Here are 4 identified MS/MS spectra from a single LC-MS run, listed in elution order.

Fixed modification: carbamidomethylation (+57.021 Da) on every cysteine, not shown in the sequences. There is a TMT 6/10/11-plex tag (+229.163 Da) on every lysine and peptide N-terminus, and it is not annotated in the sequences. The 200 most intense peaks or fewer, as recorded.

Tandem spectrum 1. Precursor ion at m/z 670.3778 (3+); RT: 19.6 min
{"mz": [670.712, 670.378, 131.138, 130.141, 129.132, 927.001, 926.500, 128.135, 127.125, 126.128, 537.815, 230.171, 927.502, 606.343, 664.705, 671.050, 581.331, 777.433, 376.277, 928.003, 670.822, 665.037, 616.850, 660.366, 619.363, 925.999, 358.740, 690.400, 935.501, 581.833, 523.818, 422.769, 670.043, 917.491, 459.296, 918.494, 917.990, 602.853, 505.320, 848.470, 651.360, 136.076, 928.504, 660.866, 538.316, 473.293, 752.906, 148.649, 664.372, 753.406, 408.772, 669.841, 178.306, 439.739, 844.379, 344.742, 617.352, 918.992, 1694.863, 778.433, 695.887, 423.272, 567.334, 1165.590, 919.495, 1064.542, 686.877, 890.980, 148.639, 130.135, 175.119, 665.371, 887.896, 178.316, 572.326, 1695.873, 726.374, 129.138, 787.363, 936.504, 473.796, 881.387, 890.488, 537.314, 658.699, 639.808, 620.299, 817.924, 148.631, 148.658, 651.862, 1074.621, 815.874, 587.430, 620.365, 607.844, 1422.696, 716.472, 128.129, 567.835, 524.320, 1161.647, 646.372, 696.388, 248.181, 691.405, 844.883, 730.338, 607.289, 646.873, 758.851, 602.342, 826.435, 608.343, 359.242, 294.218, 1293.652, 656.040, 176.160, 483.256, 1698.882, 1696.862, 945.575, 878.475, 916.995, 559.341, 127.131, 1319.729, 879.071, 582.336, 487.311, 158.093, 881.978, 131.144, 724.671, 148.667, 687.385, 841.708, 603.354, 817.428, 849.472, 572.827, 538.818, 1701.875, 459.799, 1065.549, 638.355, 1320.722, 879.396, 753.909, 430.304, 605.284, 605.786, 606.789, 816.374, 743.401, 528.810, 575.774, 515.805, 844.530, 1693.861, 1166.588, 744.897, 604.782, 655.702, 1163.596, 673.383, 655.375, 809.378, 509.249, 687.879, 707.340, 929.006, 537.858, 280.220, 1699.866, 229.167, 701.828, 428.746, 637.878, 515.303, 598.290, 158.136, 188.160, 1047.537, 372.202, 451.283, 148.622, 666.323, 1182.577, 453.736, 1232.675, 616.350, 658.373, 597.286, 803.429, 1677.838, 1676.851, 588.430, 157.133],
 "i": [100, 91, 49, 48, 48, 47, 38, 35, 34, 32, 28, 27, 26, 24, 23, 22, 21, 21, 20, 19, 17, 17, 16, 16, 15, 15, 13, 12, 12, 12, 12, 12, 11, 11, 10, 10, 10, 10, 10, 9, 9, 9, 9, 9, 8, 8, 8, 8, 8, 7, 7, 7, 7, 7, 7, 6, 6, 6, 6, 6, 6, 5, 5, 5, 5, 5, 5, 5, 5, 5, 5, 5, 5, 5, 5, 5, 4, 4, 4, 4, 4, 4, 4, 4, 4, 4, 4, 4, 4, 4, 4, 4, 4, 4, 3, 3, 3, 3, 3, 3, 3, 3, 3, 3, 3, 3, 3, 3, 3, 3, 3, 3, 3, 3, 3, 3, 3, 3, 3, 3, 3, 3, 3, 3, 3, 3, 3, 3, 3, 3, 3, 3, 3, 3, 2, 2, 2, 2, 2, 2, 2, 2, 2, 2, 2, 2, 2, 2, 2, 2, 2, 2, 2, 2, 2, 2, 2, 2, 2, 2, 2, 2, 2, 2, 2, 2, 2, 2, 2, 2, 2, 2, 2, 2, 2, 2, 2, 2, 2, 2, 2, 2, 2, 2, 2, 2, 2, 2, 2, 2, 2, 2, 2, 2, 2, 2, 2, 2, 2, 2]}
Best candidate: KEQTESASANEK, very high, 99%
Monoisotopic mass: 2008.1045 Da; Precursor error: +3.5 ppm; Explained intensity: 64%
Assignments: tag reporter = 126.128, tag reporter = 127.125, tag reporter = 127.131, tag reporter = 128.129, tag reporter = 128.135, tag reporter = 129.132, tag reporter = 129.138, tag reporter = 130.135, tag reporter = 130.141, tag reporter = 131.138, tag reporter = 131.144, cleaved tag = 230.171, b1^2+ = 294.218, b2^2+ = 358.740, b2^2+ isotope = 359.242, y1 = 376.277, b3^2+ = 422.769, b3^2+ isotope = 423.272, b4^2+ = 473.293, b4^2+ isotope = 473.796, y2-H2O = 487.311, y2 = 505.320, b5-H2O^2+ = 528.810, b5^2+ = 537.815, b5^2+ isotope = 538.316, b5^2+ 2nd isotope = 538.818, b6-H2O^2+ = 572.326, b6-H2O^2+ isotope = 572.827, b6^2+ = 581.331, b6^2+ isotope = 581.833, b6^2+ 2nd isotope = 582.336, b1 = 587.430, b1 isotope = 588.430, y3-NH3 = 602.342, b7-H2O^2+ = 607.844, b7-H2O^2+ isotope = 608.343, b7^2+ = 616.850, b7^2+ isotope = 617.352, y3 = 619.363, y3 isotope = 620.365, b8-H2O^2+ = 651.360, b8-H2O^2+ isotope = 651.862, b8^2+ = 660.366, b8^2+ isotope = 660.866, prec-H2O^3+ = 664.372, prec-NH3^3+ = 664.705, prec-NH3^3+ isotope = 665.037, prec-NH3^3+ 2nd isotope = 665.371, prec^3+ = 670.378, prec^3+ isotope = 670.712, prec^3+ 2nd isotope = 671.050, b9-H2O^2+ = 686.877, b9-H2O^2+ isotope = 687.385, y4 = 690.400, y4 isotope = 691.405, b9^2+ = 695.887, b9^2+ isotope = 696.388, b2 = 716.472, b10^2+ = 752.906, b10^2+ isotope = 753.406, b10^2+ 2nd isotope = 753.909, y5 = 777.433, y5 isotope = 778.433, b11^2+ = 817.428, b11^2+ isotope = 817.924, b3 = 844.530, y6 = 848.470, y6 isotope = 849.472, y7-H2O = 917.491, y7-H2O isotope = 918.494, y7-H2O 2nd isotope = 919.495, y7 = 935.501, y7 isotope = 936.504, b4 = 945.575, y8 = 1064.542, y8 isotope = 1065.549, b5 = 1074.621, b6 = 1161.647, y9 = 1165.590, y9 isotope = 1166.588, y10 = 1293.652, b8 = 1319.729, b8 isotope = 1320.722, y11 = 1422.696

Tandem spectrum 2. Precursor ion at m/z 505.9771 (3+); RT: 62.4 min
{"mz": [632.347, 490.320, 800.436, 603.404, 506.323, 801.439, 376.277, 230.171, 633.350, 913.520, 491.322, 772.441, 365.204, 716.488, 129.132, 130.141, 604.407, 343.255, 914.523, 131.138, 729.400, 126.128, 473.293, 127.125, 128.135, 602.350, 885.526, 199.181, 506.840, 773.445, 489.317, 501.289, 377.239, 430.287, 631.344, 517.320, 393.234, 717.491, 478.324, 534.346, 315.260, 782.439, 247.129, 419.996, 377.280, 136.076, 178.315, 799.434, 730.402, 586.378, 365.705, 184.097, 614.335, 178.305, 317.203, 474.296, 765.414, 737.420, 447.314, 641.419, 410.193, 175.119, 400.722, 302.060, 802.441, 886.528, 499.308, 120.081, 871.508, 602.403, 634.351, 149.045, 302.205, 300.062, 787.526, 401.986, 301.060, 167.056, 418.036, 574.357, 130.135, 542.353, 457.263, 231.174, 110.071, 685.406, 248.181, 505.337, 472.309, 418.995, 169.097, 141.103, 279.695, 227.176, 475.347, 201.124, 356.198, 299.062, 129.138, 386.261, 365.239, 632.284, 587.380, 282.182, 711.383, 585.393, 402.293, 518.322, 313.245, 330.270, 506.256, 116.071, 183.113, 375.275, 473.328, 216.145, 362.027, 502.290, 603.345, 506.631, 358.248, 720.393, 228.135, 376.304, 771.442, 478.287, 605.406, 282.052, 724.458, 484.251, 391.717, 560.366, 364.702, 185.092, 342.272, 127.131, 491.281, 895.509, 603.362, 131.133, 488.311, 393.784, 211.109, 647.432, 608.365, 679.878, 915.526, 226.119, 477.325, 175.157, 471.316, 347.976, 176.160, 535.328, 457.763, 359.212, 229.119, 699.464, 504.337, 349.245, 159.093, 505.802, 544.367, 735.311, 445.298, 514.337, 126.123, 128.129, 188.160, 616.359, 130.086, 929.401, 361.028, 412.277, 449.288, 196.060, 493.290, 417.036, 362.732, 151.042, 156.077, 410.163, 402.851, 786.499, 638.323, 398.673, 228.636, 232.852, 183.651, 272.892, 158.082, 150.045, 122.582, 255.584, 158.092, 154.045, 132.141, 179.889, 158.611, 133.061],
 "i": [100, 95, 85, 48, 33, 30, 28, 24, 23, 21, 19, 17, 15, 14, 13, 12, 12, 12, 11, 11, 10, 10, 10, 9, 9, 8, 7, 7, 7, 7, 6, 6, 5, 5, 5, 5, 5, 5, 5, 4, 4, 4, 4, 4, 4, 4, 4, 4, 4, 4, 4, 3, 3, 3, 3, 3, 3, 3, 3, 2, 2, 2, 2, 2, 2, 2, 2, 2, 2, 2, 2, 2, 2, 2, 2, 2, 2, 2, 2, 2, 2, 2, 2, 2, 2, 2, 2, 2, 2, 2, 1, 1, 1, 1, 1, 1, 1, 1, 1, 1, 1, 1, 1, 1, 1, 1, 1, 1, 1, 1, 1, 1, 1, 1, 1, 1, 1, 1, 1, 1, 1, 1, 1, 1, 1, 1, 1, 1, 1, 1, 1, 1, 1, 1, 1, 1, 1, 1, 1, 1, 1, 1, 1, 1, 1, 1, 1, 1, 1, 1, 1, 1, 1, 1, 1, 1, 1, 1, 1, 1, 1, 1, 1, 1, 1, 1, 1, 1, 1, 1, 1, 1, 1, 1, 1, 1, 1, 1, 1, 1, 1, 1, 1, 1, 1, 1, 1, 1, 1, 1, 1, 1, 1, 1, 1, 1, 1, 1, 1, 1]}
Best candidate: SLSDPALINK, very high, 99%
Monoisotopic mass: 1514.9074 Da; Precursor error: +1.4 ppm; Explained intensity: 73%
Assignments: tag reporter = 126.123, tag reporter = 126.128, tag reporter = 127.125, tag reporter = 127.131, tag reporter = 128.129, tag reporter = 128.135, tag reporter = 129.132, tag reporter = 129.138, tag reporter = 130.135, tag reporter = 130.141, tag reporter = 131.133, tag reporter = 131.138, tag reporter isotope = 132.141, int. PA-CO = 141.103, int. PA = 169.097, int. LS-H2O = 183.113, int. LI-CO = 199.181, int. LS = 201.124, int. LI = 227.176, int. IN = 228.135, cleaved tag = 230.171, cleaved tag isotope = 231.174, int. PAL = 282.182, y3^2+ = 302.205, b1 = 317.203, y1 = 376.277, y1 isotope = 377.280, a2 = 402.293, b2-H2O = 412.277, b2 = 430.287, y2-H2O = 472.309, y2-NH3 = 473.293, y2-NH3 isotope = 474.296, y2 = 490.320, y2 isotope = 491.322, b3-H2O = 499.308, b3 = 517.320, b3 isotope = 518.322, y3-H2O = 585.393, y3-NH3 = 586.378, y3-NH3 isotope = 587.380, y3 = 603.404, y3 isotope = 604.407, y3 2nd isotope = 605.406, b4-H2O = 614.335, b4 = 632.347, b4 isotope = 633.350, b4 2nd isotope = 634.351, y4-NH3 = 699.464, b5-H2O = 711.383, y4 = 716.488, y4 isotope = 717.491, b5 = 729.400, b5 isotope = 730.402, a6 = 772.441, a6 isotope = 773.445, y5 = 787.526, b6 = 800.436, b6 isotope = 801.439, b6 2nd isotope = 802.441, a7 = 885.526, a7 isotope = 886.528, b7-H2O = 895.509, b7 = 913.520, b7 isotope = 914.523, b7 2nd isotope = 915.526

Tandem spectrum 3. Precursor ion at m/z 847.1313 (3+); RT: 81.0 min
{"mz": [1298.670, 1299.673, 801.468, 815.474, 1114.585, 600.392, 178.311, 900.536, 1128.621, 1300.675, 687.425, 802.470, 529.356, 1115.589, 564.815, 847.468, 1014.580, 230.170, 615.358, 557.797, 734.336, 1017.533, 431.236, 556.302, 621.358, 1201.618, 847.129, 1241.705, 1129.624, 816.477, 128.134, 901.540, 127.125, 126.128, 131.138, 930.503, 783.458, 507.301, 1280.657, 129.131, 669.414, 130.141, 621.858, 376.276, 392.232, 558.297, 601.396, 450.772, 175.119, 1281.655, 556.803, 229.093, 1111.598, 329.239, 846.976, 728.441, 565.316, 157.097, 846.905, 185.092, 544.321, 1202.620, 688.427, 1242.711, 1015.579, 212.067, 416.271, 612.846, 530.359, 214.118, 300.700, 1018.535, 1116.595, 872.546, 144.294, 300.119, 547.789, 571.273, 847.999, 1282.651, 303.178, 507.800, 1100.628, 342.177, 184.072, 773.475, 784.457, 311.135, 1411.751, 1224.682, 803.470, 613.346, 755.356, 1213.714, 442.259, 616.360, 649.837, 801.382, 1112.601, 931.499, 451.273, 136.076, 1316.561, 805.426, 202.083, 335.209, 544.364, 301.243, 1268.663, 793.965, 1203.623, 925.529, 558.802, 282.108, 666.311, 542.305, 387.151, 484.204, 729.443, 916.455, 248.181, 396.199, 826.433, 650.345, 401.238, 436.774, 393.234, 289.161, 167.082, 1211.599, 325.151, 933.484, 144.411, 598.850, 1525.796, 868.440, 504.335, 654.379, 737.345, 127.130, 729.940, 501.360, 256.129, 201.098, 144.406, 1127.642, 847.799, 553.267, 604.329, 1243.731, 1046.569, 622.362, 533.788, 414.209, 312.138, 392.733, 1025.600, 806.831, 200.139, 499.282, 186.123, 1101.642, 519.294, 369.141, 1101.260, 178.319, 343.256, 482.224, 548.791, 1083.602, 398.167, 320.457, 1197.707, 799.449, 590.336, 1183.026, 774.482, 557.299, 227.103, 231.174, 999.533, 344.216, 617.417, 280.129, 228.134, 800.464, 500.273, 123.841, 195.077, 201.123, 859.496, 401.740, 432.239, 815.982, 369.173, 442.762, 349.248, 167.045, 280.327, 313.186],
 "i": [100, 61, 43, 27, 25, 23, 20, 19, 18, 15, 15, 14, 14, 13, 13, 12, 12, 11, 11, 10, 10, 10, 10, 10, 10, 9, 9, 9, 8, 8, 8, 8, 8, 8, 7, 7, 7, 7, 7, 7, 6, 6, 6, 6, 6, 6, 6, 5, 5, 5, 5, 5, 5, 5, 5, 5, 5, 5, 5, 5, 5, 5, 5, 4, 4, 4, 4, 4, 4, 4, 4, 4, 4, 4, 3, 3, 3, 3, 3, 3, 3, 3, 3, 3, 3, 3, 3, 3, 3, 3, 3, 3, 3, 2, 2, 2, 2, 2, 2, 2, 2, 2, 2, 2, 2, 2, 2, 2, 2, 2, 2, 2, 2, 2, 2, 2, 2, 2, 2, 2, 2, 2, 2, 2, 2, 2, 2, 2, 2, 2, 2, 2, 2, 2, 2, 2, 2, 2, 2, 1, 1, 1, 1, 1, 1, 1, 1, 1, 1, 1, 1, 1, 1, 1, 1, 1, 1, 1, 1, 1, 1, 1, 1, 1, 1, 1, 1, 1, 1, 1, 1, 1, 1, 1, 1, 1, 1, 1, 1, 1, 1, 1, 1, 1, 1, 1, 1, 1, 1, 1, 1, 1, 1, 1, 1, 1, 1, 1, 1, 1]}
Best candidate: VSLASNVNNLPSPSDSLAIQQR, very high, 99%
Monoisotopic mass: 2538.3605 Da; Precursor error: +4.6 ppm; Explained intensity: 75%
Assignments: tag reporter = 126.128, tag reporter = 127.125, tag reporter = 127.130, tag reporter = 128.134, tag reporter = 129.131, tag reporter = 130.141, tag reporter = 131.138, int. PS-CO = 157.097, int. PS-H2O = 167.082, y1 = 175.119, int. SN-H2O = 184.072, int. PS = 185.092, int. NV-CO = 186.123, int. NL-CO = 200.139, int. NN-CO = 201.098, int. SL = 201.123, int. SN = 202.083, int. NV = 214.118, int. NL = 228.134, int. NN = 229.093, cleaved tag = 230.170, cleaved tag isotope = 231.174, int. PSD-H2O = 282.108, int. PSD = 300.119, a1 = 301.243, y2 = 303.178, int. AIQ = 313.186, b1 = 329.239, int. NNL = 342.177, int. SPSD = 387.151, y3-NH3 = 414.209, b2 = 416.271, y3 = 431.236, y3 isotope = 432.239, int. PSPSD = 484.204, a3 = 501.360, b3 = 529.356, b3 isotope = 530.359, y4 = 544.321, y10^2+ = 557.797, y10^2+ isotope = 558.297, y10^2+ 2nd isotope = 558.802, int. PSDSLA = 571.273, b4 = 600.392, b4 isotope = 601.396, y5 = 615.358, y5 isotope = 616.360, y12^2+ = 649.837, y12^2+ isotope = 650.345, b5-H2O = 669.414, b5 = 687.425, b5 isotope = 688.427, y6 = 728.441, y6 isotope = 729.443, a6 = 773.475, a6 isotope = 774.482, b6-H2O = 783.458, b6-H2O isotope = 784.457, b6 = 801.468, b6 isotope = 802.470, b6 2nd isotope = 803.470, y7 = 815.474, y7 isotope = 816.477, prec^3+ = 847.129, prec^3+ isotope = 847.468, prec^3+ 2nd isotope = 847.799, a7 = 872.546, b7 = 900.536, b7 isotope = 901.540, y8 = 930.503, y8 isotope = 931.499, b8 = 1014.580, b8 isotope = 1015.579, y9 = 1017.533, y9 isotope = 1018.535, a9 = 1100.628, b9-NH3 = 1111.598, b9-NH3 isotope = 1112.601, y10 = 1114.585, y10 isotope = 1115.589, y10 2nd isotope = 1116.595, b9 = 1128.621, b9 isotope = 1129.624, y11 = 1201.618, y11 isotope = 1202.620, y11 2nd isotope = 1203.623, a10 = 1213.714, b10-NH3 = 1224.682, b10 = 1241.705, b10 isotope = 1242.711, y12-H2O = 1280.657, y12-H2O isotope = 1281.655, y12-H2O 2nd isotope = 1282.651, y12 = 1298.670, y12 isotope = 1299.673, y12 2nd isotope = 1300.675, y13 = 1411.751, y14 = 1525.796

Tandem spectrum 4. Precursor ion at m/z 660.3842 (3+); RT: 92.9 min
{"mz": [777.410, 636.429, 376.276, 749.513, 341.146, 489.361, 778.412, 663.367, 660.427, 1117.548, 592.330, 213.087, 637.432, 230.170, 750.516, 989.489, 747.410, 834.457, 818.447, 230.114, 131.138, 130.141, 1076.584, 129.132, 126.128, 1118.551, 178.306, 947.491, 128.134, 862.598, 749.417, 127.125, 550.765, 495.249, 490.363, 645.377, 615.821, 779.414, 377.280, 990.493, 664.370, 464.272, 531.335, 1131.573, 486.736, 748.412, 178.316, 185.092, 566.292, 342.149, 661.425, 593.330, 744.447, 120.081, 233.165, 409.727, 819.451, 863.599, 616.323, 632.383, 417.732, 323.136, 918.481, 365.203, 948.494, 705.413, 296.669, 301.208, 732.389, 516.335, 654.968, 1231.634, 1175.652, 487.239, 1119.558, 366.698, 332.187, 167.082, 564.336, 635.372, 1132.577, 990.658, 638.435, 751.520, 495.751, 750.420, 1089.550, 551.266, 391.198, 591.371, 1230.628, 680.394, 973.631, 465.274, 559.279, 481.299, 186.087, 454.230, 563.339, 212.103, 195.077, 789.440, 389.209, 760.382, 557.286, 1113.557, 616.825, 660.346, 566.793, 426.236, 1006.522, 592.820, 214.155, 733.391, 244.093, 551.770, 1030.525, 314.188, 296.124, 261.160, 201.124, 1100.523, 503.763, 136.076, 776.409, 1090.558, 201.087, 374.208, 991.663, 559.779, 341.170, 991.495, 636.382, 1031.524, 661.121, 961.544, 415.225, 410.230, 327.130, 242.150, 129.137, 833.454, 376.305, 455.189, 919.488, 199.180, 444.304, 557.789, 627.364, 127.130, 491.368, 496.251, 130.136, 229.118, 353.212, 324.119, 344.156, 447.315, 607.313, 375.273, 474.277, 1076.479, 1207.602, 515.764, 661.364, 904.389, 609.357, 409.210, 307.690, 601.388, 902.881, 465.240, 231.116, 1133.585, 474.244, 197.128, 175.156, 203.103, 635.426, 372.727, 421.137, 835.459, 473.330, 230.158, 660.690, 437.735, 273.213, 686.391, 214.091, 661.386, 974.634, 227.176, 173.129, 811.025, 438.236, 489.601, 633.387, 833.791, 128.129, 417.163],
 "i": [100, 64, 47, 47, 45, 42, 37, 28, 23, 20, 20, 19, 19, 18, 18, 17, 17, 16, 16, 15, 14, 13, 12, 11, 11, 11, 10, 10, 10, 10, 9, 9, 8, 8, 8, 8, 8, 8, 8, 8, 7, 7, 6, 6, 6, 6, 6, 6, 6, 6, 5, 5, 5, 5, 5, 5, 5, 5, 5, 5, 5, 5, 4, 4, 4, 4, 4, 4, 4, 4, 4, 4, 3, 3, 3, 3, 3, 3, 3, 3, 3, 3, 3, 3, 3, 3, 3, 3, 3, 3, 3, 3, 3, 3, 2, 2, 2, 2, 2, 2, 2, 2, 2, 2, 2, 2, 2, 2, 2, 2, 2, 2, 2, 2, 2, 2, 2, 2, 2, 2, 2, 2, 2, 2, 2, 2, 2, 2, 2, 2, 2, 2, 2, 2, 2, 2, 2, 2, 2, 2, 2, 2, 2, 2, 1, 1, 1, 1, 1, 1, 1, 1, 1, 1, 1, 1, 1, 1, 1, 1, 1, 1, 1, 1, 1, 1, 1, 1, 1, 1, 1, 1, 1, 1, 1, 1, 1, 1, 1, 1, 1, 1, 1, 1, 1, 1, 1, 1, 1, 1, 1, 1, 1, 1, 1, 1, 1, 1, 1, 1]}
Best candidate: AYQANPDQILFLK, very high, 99%
Monoisotopic mass: 1978.1293 Da; Precursor error: +0.7 ppm; Explained intensity: 66%
Assignments: imm. F = 120.081, tag reporter = 126.128, tag reporter = 127.125, tag reporter = 127.130, tag reporter = 128.129, tag reporter = 128.134, tag reporter = 129.132, tag reporter = 129.137, tag reporter = 130.136, tag reporter = 130.141, tag reporter = 131.138, imm. Y = 136.076, int. PD-CO = 185.092, int. AN = 186.087, int. IL-CO = 199.180, int. NP = 212.103, int. PD = 213.087, int. PD isotope = 214.091, int. QI-CO = 214.155, int. IL = 227.176, cleaved tag = 230.170, int. LF-CO = 233.165, int. QI = 242.150, int. DQ = 244.093, int. LF = 261.160, a1 = 273.213, b1 = 301.208, int. NPD = 327.130, int. PDQ = 341.146, int. PDQ isotope = 342.149, y1 = 376.276, y1 isotope = 377.280, int. PDQI = 454.230, int. NPDQ = 455.189, b2 = 464.272, b2 isotope = 465.274, y2 = 489.361, y2 isotope = 490.363, y2 2nd isotope = 491.368, a3 = 564.336, b3 = 592.330, b3 isotope = 593.330, a4 = 635.372, y3 = 636.429, y3 isotope = 637.432, y3 2nd isotope = 638.435, b4 = 663.367, b4 isotope = 664.370, a5 = 749.417, y4 = 749.513, a5 isotope = 750.420, y4 isotope = 750.516, y4 2nd isotope = 751.520, b5-NH3 = 760.382, b5 = 777.410, b5 isotope = 778.412, b5 2nd isotope = 779.414, y5 = 862.598, y5 isotope = 863.599, y6-NH3 = 973.631, y6-NH3 isotope = 974.634, b7 = 989.489, b7 isotope = 990.493, y6 = 990.658, b7 2nd isotope = 991.495, y6 isotope = 991.663, a8 = 1089.550, a8 isotope = 1090.558, b8-NH3 = 1100.523, b8 = 1117.548, b8 isotope = 1118.551, b8 2nd isotope = 1119.558, b9 = 1230.628, b9 isotope = 1231.634

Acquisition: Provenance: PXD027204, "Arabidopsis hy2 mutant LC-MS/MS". organism=Arabidopsis thaliana. Seedlings lysed in urea/SDS buffer, FASP digestion, TMT6 labelling, offline pre-fractionation on Ultimate 3000, nano-LC-MS/MS on Orbitrap Fusion Lumos with EASY-nLC; Proteome Discoverer 2.1 and Scaffold Q+. Recorded for this sample: strain: Col-4; material: seedlings; genotype: wild type; medium: half-strength Murashige and Skoog, 1% sucrose, agar; fraction: 5. Proteins were cut into peptides with trypsin. Fragment spectra were generated by HCD and measured on Orbitrap Fusion Lumos.